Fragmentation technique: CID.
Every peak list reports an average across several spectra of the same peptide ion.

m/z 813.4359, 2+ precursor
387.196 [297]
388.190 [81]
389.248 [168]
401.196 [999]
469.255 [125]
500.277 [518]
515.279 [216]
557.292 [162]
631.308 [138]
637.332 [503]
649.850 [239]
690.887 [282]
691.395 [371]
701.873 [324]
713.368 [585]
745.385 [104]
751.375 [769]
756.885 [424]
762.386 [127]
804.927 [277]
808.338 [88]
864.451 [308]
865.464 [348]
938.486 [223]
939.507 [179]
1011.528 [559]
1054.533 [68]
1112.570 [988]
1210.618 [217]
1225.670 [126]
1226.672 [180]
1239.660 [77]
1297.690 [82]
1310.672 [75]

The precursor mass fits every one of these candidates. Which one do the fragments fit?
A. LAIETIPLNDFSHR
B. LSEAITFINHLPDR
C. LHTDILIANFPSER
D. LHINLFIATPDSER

(B)
How many b and y ions does each candidate match? 1 for A, 13 for B, 1 for C and 2 for D.

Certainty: very high, 99%
Identified fragments: 387.196 -> y3; 401.196 -> b4; 500.277 -> y4; 637.332 -> y5; 713.368 -> y12++; 751.375 -> y6; 756.885 -> y13++; 762.386 -> b7; 864.451 -> y7; 1011.528 -> y8; 1112.570 -> y9; 1225.670 -> y10; 1226.672 -> y10 isotope; 1239.660 -> b11